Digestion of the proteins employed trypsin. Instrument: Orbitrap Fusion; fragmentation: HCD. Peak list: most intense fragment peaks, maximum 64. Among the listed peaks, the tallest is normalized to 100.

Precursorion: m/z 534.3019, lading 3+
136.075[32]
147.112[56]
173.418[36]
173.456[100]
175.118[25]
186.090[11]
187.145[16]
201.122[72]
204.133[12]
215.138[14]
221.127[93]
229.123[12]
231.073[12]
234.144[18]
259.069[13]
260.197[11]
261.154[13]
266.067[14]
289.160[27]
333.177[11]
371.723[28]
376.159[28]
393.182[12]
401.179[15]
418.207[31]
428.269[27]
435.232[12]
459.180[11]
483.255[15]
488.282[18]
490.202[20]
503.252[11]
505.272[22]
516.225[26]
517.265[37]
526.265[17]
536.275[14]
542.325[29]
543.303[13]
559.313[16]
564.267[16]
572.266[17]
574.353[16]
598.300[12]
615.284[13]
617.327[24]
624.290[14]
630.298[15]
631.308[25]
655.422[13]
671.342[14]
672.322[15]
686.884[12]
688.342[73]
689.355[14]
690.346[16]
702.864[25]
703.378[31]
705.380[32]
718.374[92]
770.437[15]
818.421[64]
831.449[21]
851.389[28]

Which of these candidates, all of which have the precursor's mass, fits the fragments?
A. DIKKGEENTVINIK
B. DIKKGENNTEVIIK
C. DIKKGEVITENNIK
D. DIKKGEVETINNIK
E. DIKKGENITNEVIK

C (DIKKGEVITENNIK).

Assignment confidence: firm
Peak annotations: y6 at 718.374, a2 at 201.122, y1 at 147.112, b5 at 542.325, y5 at 617.327, y7 at 831.449, y4 at 488.282, b7 at 770.437, b12^2 at 671.342, y12^2 at 686.884, y2 at 260.197, internal-TENN at 459.180